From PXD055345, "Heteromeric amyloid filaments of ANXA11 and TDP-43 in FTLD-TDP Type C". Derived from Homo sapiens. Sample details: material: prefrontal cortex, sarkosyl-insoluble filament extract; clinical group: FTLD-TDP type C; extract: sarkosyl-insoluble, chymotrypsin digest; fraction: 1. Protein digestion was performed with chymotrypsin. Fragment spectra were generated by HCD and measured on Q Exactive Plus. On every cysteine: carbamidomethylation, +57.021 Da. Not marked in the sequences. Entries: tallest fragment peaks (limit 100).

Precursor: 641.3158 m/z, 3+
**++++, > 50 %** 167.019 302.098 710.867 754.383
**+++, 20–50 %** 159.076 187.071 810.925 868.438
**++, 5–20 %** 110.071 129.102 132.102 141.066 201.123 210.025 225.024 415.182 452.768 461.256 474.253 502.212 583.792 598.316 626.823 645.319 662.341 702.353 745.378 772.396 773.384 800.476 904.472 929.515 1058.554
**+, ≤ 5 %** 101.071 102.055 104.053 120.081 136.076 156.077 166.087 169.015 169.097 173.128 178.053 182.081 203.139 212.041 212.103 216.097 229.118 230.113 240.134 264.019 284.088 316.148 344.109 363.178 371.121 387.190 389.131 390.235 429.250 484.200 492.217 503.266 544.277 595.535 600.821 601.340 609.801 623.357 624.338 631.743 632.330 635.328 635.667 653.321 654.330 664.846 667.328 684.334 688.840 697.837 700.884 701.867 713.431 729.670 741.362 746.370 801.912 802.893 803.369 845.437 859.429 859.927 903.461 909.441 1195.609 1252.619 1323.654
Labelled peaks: 101.071: imm(Q) | 102.055: imm(E) | 110.071: imm(H) | 132.102: y1 | 159.076: a2 | 169.097: int PA | 173.128: int LS-CO | 187.071: b2 | 201.123: int LS | 203.139: y2 | 229.118: int DL | 284.088: b3-H2O | 302.098: b3 | 316.148: int DLS | 363.178: int PAGH | 415.182: b4 | 484.200: b5-H2O | 492.217: int PAGHE | 502.212: b5 | 598.316: y11 2+ | 601.340: y6 | 626.823: y12 2+ | 662.341: y13 2+ | 701.867: y14-H2O 2+ | 702.353: y14-NH3 2+ | 710.867: y14 2+ | 745.378: y15-H2O 2+ | 754.383: y15 2+ | 800.476: y8 | 810.925: y16 2+ | 859.429: y17-H2O 2+ | 859.927: y17-NH3 2+ | 868.438: y17 2+ | 929.515: y9 | 1058.554: y10 | 1195.609: y11
Match: DADLSPAGHEEAKRGGQAL [0.99]
Modifications: none
Bonds covered: 13 of 18
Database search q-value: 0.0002
Measured neutral mass: 1920.926 Da